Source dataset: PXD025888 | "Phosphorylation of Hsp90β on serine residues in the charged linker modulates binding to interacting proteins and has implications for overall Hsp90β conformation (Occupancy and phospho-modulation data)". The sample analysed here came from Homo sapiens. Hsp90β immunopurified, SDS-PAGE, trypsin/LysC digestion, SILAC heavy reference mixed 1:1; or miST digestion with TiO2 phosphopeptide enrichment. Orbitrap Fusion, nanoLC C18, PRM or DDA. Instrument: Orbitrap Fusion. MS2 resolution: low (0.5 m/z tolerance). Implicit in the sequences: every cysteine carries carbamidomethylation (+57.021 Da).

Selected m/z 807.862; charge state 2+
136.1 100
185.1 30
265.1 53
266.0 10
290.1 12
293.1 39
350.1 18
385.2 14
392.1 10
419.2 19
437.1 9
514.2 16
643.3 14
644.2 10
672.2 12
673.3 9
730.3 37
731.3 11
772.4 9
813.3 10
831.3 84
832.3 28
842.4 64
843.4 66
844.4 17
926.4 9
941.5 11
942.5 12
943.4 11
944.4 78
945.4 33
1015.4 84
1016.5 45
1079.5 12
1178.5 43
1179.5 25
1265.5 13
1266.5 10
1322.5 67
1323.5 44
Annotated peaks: 831.3 y7, 1015.4 y9, 944.4 y8, 1322.5 y12, 265.1 a2, 1016.5 y9 13C, 1323.5 y12 13C, 1178.5 y10, 293.1 b2, 730.3 y6, 945.4 y8 13C, 185.1 y1, 832.3 y7 13C, 1179.5 y10 13C, 419.2 b4-H2O, 350.1 b3, 514.2 y4, 643.3 y5, 385.2 y3, 1265.5 y11, 731.3 y6 13C, 813.3 y7-H2O, 1266.5 y11 13C, 926.4 y8-H2O, 437.1 b4
Possible peptides:
#1 YEGSYALTSEEAER[Label:13C(6)15N(4)] - 99%
Intensity explained: 70% | Protein: Caveolae-associated protein 2 (CAVIN2, O95810) | Location: 395-408 | Species: Homo sapiens | Neutral mass: 1613.709 Da | Stretches of unproven order: Y1-E2, A12-E13